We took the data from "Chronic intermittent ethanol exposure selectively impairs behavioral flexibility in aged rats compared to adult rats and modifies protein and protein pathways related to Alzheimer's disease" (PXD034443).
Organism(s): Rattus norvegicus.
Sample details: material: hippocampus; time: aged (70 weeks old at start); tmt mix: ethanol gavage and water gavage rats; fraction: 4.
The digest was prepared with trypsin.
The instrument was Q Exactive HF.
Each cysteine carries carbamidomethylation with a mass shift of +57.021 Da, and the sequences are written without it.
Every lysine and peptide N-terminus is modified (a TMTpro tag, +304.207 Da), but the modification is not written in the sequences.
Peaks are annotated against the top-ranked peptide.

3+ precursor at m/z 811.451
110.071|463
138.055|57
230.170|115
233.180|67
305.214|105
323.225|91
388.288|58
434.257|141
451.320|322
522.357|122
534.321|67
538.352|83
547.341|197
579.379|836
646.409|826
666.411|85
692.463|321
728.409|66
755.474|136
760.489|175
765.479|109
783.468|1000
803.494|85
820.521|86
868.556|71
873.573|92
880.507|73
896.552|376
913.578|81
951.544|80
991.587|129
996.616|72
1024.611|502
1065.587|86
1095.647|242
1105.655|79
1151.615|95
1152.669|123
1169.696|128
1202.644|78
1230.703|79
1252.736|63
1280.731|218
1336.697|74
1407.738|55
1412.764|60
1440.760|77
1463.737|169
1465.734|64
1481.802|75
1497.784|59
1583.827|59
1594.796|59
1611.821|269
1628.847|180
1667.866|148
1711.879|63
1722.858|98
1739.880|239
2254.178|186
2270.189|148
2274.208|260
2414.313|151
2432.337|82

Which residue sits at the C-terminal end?
Lysine (K).

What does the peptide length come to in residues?
17 residues in total.

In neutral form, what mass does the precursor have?
First m/z − 1.00728, then × 3: 2431.331 Da.

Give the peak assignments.
451.320 [y(1)], 538.352 [y(2)], 666.411 [y(3)], 765.479 [y(4)], 880.507 [y(5)], 951.544 [y(6)], 1065.587 [y(7)], 1202.644 [y(8)], 534.321 [b(3)], 760.489 [b(5)], 873.573 [b(6)], 1230.703 [b(9)], 1481.802 [b(11)], 1667.866 [b(13)], 2432.337 [parent], 110.071 [H immonium], 305.214 [tag ion]

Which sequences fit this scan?
SAALLLQNDHNADVQSK
P(correct): 99%
Further peaks fit a co-eluting peptide: EIVHIQAGQCGNQIGAK (3+, m/z 811.12): 522.357 [y(2)], 547.341 [b(2)], 579.379 [y(3)], 646.409 [b(3)], 692.463 [y(4)], 783.468 [b(4)], 820.521 [y(5)], 896.552 [b(5)], 991.587 [y(7)], 1024.611 [b(6)], 1095.647 [b(7)], 1151.615 [y(8)], 1152.669 [b(8)], 1280.731 [b(9)], 1336.697 [y(10)], 1407.738 [y(11)], 1440.760 [b(10)], 1497.784 [b(11)], 1611.821 [b(12)], 1739.880 [b(13)]